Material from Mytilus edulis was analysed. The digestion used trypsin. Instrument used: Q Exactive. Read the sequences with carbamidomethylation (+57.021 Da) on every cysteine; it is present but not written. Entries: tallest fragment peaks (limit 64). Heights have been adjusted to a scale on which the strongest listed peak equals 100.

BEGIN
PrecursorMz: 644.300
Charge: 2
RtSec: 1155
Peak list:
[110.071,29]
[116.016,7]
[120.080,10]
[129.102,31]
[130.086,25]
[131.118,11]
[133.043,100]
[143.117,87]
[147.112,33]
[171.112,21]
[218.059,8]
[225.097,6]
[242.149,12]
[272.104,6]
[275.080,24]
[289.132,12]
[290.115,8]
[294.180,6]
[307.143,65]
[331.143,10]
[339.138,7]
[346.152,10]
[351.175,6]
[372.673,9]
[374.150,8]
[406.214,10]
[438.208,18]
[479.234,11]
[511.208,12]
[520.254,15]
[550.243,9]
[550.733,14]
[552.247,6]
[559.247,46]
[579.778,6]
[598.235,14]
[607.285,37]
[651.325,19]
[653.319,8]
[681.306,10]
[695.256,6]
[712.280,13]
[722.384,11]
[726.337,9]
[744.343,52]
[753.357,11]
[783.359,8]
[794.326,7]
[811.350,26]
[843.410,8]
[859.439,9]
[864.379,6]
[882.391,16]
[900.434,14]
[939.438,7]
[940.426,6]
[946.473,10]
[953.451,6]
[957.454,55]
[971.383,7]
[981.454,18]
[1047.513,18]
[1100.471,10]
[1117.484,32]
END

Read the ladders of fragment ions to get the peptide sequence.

Charge 2+ and m/z 644.300 put the neutral mass of the precursor at 1286.585 Da.

Beginning at water plus a proton (19.018), read the y ions from the C-terminus:
y1 147.112: +128.094 = K
y2 307.143: +160.031 = C(+57.02)
y3 406.214: +99.071 = V
y4 520.254: +114.040 = N
y5 607.285: +87.031 = S
y6 744.343: +137.058 = H
y7 843.410: +99.067 = V
y8 900.434: +57.024 = G
y9 957.454: +57.020 = G
y10 1117.484: +160.030 = C(+57.02)
Gap between the last y ion and the whole peptide (MH+): 170.11 = a gap that could be A + V, or G + L/I

From a start of one proton (1.007), the b ions read from the N-terminal end:
b2 171.112: +170.105 = a gap that could be A + V, or G + L/I
b3 331.143: +160.031 = C(+57.02)
b(n) 681.306: +350.163 = residues left unassigned
b(n) 882.391: +201.085 = a gap that could be N + S
b(n) 981.454: +99.063 = V
From the last b ion to the whole peptide (MH+, less water): 288.13 = a gap that could be C(+57.02) + K

These singly charged ions give only part of the sequence: [170.105]CGGVHSNVCK.

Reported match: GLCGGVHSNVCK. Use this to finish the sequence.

GL weighs 170.106, for the gap of 170.105.
The whole peptide comes to 1286.586 Da, against 1286.585 measured.

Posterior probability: 99%
Peak labels: immonium H at 110.07 | y1-18 at 129.10 | y1-17 at 130.09 | immonium C(cam) at 133.04 | a2 at 143.12 | y1 at 147.11 | b2 at 171.11 | internal-CG at 218.06 | internal-HS at 225.10 | internal-CGG at 275.08 | y2-18 at 289.13 | y2-17 at 290.12 | y2 at 307.14 | b3 at 331.14 | internal-HSN at 339.14 | internal-GGVH at 351.18 | y6^2 at 372.67 | internal-NVC at 374.15 | y3 at 406.21 | internal-VHSN at 438.21 | y9^2 at 479.23 | y4 at 520.25 | y10-18^2 at 550.24 | y10-17^2 at 550.73 | y10^2 at 559.25 | y5 at 607.29 | a7 at 653.32 | b7 at 681.31 | y6-18 at 726.34 | y6 at 744.34 | y7 at 843.41 | b9-18 at 864.38 | b9 at 882.39 | y8 at 900.43 | y9-18 at 939.44 | y9-17 at 940.43 | y9 at 957.45 | b10 at 981.45 | y10 at 1117.48